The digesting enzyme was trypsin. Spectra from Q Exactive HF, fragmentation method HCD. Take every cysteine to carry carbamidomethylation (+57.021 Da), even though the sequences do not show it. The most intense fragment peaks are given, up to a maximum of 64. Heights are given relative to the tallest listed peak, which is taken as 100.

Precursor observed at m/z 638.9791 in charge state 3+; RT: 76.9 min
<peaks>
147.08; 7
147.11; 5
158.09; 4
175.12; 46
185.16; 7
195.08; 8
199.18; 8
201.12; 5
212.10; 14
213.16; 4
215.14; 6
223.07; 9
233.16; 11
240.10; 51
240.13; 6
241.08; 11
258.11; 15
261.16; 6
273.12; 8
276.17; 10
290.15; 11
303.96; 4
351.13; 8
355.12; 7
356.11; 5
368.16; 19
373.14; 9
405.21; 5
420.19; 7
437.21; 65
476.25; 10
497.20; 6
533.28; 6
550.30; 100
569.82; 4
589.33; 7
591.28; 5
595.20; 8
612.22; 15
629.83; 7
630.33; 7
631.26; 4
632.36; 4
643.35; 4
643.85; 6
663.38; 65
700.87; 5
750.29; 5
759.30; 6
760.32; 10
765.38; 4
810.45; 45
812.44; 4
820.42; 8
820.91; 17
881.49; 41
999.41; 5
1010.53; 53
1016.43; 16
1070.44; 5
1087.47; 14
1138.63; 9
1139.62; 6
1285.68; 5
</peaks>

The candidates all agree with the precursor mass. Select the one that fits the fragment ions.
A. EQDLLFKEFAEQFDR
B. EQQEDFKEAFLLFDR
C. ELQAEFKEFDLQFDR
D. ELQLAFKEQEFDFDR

Chosen: B (EQQEDFKEAFLLFDR).

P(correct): 0.99
Peak annotations: y1 = 175.12; y2 = 290.15; y3 = 437.21; y4 = 550.30; y5 = 663.38; y6 = 810.45; y7 = 881.49; y8 = 1010.53; y9 = 1138.63; y9 2+ = 569.82; y10 2+ = 643.35; y11 2+ = 700.87; y12 2+ = 765.38; b2 = 258.11; y1-NH3 = 158.09; y2-NH3 = 273.12; y3-NH3 = 420.19; y13-NH3 2+ = 820.91; b2-H2O = 240.10; b2-NH3 = 241.08; b3-H2O = 368.16; b4-H2O = 497.20; b5-H2O = 612.22; b6-H2O = 759.30; b8-H2O = 1016.43; b9-H2O = 1087.47; int FL-CO = 233.16; int FL = 261.16; int QED-H2O = 355.12; int QED = 373.14; int FKE = 405.21; int FKEA = 476.25; y10 2+ iso1 = 643.85